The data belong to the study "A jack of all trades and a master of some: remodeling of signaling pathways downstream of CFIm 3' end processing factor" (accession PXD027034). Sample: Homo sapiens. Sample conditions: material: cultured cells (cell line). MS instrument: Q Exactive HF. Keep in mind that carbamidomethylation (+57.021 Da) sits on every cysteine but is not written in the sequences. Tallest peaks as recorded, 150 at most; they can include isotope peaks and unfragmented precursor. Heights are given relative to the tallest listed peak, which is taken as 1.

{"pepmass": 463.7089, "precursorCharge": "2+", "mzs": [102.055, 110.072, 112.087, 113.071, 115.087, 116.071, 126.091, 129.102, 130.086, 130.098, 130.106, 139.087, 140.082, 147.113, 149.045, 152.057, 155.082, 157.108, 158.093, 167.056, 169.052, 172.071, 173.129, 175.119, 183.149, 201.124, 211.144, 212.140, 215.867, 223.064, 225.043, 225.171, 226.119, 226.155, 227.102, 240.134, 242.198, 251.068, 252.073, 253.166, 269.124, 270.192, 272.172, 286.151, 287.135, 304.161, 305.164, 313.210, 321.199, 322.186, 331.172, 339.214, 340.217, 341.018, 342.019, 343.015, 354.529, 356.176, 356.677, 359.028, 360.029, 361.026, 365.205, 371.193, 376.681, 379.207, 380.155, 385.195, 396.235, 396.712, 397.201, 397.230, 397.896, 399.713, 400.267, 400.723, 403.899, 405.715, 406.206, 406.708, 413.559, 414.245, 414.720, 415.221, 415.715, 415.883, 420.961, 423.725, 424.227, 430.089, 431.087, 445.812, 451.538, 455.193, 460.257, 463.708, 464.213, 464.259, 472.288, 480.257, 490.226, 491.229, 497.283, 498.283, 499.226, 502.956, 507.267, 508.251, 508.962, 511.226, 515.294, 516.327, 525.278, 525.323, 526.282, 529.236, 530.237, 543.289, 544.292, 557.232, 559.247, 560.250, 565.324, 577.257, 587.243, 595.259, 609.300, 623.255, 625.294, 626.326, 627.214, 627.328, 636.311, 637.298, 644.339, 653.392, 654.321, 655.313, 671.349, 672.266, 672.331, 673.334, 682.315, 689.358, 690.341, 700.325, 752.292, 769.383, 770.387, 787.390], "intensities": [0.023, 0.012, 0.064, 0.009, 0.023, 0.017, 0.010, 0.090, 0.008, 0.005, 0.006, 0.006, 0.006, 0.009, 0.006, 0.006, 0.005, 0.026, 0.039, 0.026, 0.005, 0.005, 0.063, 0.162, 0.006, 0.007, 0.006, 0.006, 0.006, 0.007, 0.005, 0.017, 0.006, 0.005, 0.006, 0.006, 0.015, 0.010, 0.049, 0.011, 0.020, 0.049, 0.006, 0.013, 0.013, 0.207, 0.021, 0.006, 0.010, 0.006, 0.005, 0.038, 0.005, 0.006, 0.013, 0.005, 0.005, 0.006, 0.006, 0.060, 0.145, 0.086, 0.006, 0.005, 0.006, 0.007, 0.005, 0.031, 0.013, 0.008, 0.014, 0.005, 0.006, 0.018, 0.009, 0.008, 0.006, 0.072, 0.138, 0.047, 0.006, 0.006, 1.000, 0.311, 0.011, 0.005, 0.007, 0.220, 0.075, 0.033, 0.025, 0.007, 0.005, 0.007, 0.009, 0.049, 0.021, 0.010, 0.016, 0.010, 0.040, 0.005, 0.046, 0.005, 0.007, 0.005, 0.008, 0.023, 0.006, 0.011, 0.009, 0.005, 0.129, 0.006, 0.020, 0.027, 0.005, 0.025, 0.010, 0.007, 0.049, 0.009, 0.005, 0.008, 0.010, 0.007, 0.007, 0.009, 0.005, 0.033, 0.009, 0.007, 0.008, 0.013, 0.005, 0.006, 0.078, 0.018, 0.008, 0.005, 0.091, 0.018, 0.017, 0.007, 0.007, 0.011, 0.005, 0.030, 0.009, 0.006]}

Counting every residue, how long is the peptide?
Its length is 7 residues.

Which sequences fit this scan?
{"RLS[Phospho]GEER": "high", "LRS[Phospho]GEER": "very low"}

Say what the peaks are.
- precursor-H3PO4^2+, 414.720
- precursor-H3PO4^2+ iso1, 415.221
- y2, 304.161
- y1, 175.119
- b5-H3PO4, 525.278
- y6-H3PO4, 672.331
- b6-H3PO4, 654.321
- imm. R-NH3, 112.087
- precursor^2+, 463.708
- y5-H3PO4, 559.247
- b2, 270.192
- y4, 490.226
- y1-NH3, 158.093
- b3-H3PO4, 339.214
- y1-H2O, 157.108
- imm. E, 102.055
- y2 iso1, 305.164
- precursor^2+ iso1, 464.213
- b5-H3PO4 iso1, 526.282
- y6-H3PO4 iso1, 673.334
- b6-H3PO4 iso1, 655.313
- a2, 242.198
- b4-H3PO4, 396.235
- y2-H2O, 286.151
- y2-NH3, 287.135
- precursor-H3PO4^2+ iso2, 415.715
- b2-NH3, 253.166
- b5, 623.255
- y5-H3PO4 iso1, 560.250
- precursor-NH3^2+, 455.193
- a5, 595.259
- y4 iso1, 491.229
- b6, 752.292
- b3-H3PO4 iso1, 340.217

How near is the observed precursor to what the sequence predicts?
Since the calculated m/z is 463.7082, the error works out to +1.5 ppm.